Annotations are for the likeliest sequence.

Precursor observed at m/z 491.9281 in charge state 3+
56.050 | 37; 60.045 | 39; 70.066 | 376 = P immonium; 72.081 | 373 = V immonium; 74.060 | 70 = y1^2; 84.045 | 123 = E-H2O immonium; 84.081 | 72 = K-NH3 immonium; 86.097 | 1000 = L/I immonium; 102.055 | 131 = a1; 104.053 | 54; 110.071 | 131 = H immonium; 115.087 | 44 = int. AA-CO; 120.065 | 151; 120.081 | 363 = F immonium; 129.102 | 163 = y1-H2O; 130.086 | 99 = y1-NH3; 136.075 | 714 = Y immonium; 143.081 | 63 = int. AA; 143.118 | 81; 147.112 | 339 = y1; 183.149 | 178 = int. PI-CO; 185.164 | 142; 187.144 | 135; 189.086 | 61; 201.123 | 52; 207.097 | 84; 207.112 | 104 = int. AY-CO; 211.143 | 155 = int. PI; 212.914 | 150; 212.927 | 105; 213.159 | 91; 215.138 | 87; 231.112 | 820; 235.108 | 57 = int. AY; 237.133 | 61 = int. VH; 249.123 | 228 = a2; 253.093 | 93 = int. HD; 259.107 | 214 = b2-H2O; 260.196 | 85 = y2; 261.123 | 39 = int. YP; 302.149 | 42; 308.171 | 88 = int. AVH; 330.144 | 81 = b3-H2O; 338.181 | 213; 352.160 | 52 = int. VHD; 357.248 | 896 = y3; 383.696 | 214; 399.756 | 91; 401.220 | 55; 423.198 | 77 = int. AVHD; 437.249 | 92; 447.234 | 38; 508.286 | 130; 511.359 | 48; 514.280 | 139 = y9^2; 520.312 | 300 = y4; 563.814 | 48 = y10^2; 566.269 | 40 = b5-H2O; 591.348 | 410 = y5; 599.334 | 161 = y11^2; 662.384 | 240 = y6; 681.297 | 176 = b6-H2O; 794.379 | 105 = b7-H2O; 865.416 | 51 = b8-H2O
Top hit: EFAVHDIAAYPIK (confident)
Modified residues: none; Formula: C70H104N16O19; Monoisotopic mass: 1472.7664 Da; Bond coverage: 9 of 12; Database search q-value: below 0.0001; Stretches of unproven order: E1-F2, H5-I7

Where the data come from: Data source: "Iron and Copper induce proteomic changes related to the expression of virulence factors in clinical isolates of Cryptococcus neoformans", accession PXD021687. The sample analysed here came from Cryptococcus neoformans VNI. Proteins were cut into peptides with trypsin. The instrument in this experiment was Q Exactive HF.